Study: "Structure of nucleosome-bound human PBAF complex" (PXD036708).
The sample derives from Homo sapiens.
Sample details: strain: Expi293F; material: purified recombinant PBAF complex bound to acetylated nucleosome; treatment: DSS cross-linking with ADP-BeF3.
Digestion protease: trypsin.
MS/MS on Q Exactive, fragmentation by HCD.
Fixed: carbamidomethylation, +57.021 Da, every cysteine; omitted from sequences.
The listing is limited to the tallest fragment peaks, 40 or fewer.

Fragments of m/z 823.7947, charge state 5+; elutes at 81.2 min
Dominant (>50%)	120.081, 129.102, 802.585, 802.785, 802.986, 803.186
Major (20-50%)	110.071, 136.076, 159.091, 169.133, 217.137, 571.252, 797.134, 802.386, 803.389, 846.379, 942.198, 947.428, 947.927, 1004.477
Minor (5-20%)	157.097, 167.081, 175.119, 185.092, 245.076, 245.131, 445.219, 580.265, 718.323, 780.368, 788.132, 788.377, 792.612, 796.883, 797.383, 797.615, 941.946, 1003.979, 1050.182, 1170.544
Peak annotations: none
Peptide: unassigned
Measured neutral mass: 4113.937 Da